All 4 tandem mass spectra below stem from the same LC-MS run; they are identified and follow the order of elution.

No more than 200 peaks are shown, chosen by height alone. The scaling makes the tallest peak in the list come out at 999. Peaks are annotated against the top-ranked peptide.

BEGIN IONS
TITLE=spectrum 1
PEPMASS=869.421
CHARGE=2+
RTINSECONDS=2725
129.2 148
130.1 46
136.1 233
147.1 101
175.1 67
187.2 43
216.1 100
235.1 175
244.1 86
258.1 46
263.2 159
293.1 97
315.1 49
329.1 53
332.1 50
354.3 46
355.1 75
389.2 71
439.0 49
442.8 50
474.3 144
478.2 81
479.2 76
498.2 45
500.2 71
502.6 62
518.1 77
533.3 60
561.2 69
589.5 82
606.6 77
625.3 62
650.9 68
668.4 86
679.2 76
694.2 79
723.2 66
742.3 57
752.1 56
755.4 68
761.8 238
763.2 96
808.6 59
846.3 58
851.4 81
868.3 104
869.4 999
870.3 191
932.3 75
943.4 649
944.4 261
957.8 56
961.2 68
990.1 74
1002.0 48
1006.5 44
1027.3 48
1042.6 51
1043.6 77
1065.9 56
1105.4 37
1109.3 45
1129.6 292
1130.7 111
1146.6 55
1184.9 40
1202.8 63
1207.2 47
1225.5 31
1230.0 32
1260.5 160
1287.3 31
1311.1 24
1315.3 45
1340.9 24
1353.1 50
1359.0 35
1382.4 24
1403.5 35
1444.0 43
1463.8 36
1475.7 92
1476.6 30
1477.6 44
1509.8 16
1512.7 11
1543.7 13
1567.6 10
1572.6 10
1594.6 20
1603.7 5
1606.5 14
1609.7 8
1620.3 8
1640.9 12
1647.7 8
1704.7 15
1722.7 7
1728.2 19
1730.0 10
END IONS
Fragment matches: 147.1 -> y1 +K; 389.2 -> y3 +LE; 589.5 -> y5 +AE; 846.3 -> y7 +EQ; 943.4 -> y8 +P; 1042.6 -> y9 +V; 1129.6 -> y10 +S; 1260.5 -> y11 +M; 1475.7 -> y13 +SQ; 263.2 -> b2 +YV; 478.2 -> b4 +SQ; 129.2 -> y1-H2O; 258.1 -> y2-H2O; 500.2 -> y4-H2O; 332.1 -> b3-H2O; 679.2 -> b6-NH3; 235.1 -> a2; 944.4 -> y8 iso1; 1130.7 -> y10 iso1; 1476.6 -> y13 iso1
Peptide candidates:
1. YVSQMSVPEQAELEK, very high, 99%
Modified residues: none | Observed mass: 1736.827 Da

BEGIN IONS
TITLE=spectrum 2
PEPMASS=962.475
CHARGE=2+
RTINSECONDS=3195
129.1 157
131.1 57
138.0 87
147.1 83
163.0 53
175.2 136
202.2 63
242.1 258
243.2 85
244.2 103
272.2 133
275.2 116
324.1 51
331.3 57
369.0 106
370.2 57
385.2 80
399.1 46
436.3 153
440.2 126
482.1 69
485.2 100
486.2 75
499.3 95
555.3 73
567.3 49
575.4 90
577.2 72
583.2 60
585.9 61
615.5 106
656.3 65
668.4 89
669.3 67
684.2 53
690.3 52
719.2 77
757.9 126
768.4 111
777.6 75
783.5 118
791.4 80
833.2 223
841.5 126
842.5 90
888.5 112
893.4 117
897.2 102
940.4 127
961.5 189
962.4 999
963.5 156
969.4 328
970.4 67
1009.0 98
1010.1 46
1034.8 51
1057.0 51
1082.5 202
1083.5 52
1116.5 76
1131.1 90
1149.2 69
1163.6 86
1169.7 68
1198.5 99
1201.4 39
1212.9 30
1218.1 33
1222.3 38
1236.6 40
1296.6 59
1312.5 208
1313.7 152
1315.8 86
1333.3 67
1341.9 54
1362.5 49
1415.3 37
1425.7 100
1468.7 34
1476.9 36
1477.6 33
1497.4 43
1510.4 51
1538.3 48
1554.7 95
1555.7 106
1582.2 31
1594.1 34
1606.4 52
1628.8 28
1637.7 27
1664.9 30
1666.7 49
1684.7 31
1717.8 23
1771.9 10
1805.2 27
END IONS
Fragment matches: 175.2 -> y1 +R; 440.2 -> y3 +HQ; 555.3 -> y4 +D; 668.4 -> y5 +L; 783.5 -> y6 +D; 969.4 -> y8 +SV; 485.2 -> y8 2+; 1082.5 -> y9 +I; 1312.5 -> y11 +DD; 1425.7 -> y12 +L; 1554.7 -> y13 +E; 242.1 -> b2 +LQ; 499.3 -> b4 +QE; 482.1 -> b4-NH3; 970.4 -> y8 iso1; 1083.5 -> y9 iso1; 1313.7 -> y11 iso1; 1555.7 -> y13 iso1
Peptide candidates:
1. LQQELDDISVDLDHQR, very high, 99%
Modified residues: none | Observed mass: 1922.935 Da

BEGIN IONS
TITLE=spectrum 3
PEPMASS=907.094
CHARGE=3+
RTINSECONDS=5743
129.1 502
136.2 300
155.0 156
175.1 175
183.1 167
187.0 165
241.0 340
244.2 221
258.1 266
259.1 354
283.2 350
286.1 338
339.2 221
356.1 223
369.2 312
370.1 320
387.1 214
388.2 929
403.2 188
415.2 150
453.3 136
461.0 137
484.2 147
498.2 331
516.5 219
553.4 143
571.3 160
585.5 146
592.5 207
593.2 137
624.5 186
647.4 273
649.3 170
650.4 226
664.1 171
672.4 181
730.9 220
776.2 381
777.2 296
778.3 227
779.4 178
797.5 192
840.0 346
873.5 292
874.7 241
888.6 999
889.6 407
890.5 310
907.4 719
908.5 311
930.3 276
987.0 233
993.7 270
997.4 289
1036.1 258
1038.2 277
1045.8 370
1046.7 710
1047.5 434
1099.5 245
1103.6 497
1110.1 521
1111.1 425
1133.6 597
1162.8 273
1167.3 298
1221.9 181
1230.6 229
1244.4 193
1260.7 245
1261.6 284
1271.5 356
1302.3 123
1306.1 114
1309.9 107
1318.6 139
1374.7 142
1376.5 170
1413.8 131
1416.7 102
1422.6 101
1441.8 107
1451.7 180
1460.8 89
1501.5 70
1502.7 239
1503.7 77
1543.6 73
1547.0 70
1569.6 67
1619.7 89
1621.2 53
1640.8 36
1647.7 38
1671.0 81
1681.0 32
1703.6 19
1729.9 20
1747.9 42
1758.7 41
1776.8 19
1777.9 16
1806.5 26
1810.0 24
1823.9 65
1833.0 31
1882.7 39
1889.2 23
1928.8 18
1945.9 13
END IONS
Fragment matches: 175.1 -> y1 +R; 403.2 -> y3 +VE; 516.5 -> y4 +L; 647.4 -> y5 +M; 776.2 -> y6 +E; 1133.6 -> y9 +DEL; 1261.6 -> y10 +Q; 1374.7 -> y11 +L; 1502.7 -> y12 +Q; 873.5 -> y14 2+ +DK; 1045.8 -> y17 2+ +SEE; 1167.3 -> y19 2+ +EL; 259.1 -> b2 +EE; 387.1 -> b3 +Q; 993.7 -> y16-H2O 2+; 241.0 -> b2-H2O; 369.2 -> b3-H2O; 370.1 -> b3-NH3; 498.2 -> b4-H2O; 1569.6 -> b13-NH3; 1503.7 -> y12 iso1
Peptide candidates:
1. EEQELSEEDKQLQDELEMLVER, very high, 99%
Modified residues: none | Observed mass: 2718.260 Da

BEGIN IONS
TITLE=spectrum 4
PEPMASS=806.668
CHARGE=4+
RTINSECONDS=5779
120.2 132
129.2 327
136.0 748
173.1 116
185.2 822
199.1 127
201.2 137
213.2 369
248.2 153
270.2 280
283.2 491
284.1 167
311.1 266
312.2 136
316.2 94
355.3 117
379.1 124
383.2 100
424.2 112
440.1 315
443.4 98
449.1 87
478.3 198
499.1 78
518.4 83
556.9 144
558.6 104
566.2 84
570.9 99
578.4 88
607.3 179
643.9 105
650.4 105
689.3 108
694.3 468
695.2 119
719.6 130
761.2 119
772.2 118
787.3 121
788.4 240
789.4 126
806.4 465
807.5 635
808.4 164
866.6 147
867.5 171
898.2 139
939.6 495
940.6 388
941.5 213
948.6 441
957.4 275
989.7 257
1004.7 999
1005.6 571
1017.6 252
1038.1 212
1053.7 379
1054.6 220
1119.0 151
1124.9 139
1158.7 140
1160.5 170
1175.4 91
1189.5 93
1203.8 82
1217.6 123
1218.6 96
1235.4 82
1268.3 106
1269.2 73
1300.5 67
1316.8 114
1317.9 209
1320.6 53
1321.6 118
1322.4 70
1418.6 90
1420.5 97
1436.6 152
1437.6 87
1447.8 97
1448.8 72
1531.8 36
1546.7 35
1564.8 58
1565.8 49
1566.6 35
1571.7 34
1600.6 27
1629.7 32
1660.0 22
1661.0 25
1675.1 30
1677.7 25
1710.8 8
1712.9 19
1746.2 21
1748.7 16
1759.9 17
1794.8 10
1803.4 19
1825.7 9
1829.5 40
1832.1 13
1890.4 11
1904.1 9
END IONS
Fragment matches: 248.2 -> y2 +TK; 379.1 -> y3 +M; 478.3 -> y4 +V; 607.3 -> y5 +E; 694.3 -> y6 +S; 1158.7 -> y10; 1321.6 -> y11 +Y; 1436.6 -> y12 +D; 1564.8 -> y13 +K; 1794.8 -> y15 +TE; 898.2 -> y15 2+; 1004.7 -> y26 3+; 213.2 -> b2 +LV; 270.2 -> b3 +G; 383.2 -> b4 +I; 1316.8 -> b12; 1660.0 -> b15 +LTE; 129.2 -> y1-H2O; 1418.6 -> y12-H2O; 185.2 -> a2; 355.3 -> a4; 1119.0 -> b20-NH3 2+ or b20-H2O 2+; 120.2 -> Imm-F; 136.0 -> Imm-Y; 695.2 -> y6 iso1; 1322.4 -> y11 iso1; 1437.6 -> y12 iso1; 1565.8 -> y13 iso1; 1661.0 -> b15 iso1
Peptide candidates:
1. LVGIVTSRDIDFLTEKDYSTYLSEVMTK, very high, 99%
Modified residues: none | Taxon: Xenopus laevis | Observed mass: 3222.643 Da

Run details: Origin (species): Xenopus laevis. Sample details: material: egg extract; extract: biotinylated H3.3 N-terminal tail peptide pull-down, streptavidin beads. Digestion of the proteins employed trypsin. Peptides were fragmented with HCD and the spectra were recorded on Orbitrap Fusion. The fragment scans are low resolution (about ±0.5 m/z).